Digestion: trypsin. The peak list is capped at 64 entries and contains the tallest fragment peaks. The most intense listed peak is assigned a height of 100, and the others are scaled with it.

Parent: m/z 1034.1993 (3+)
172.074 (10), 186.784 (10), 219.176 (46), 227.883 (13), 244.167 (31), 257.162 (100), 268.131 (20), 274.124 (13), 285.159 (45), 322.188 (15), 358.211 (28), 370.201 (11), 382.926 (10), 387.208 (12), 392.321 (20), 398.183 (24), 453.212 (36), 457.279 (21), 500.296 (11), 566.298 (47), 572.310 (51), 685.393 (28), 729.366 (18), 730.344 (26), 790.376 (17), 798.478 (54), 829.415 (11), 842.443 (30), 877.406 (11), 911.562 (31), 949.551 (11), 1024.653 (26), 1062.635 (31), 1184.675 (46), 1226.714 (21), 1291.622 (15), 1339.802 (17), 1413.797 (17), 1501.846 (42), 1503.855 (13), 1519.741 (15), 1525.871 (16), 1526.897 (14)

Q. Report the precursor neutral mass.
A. The neutral mass is 3099.576 Da, from (m/z − 1.00728) × 3.

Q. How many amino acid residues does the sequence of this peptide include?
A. It has 26 residues.

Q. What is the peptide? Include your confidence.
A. {"[Carbamidomethyl]-NIPWNFGQFEDGILDIC[Carbamidomethyl]LILLDVNPK": "85%", "other": "15%"}

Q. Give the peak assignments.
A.
b1+	172.074
y2+	244.167
a2+	257.162
b2-NH3+	268.131
internal-IC[Carbamidomethyl]	274.124
b2+	285.159
y3+	358.211
internal-IC[Carbamidomethyl]L	387.208
internal-PWN	398.183
y4+	457.279
internal-IC[Carbamidomethyl]LI	500.296
y5+	572.310
y6+	685.393
y7+	798.478
b6+	829.415
y8+	911.562
y9+	1024.653
y10+	1184.675
y13+	1525.871

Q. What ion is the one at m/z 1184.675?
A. The annotation at m/z 1184.675 is y10+, which stands for the last 10 residues (CLILLDVNPK), charge 1+.

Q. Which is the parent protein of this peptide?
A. Protein-glutamine gamma-glutamyltransferase 2 (TGM2, P21980), residues 177 to 202.

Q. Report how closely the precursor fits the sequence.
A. m/z calculated: 1034.1986. Resulting error: +0.7 ppm.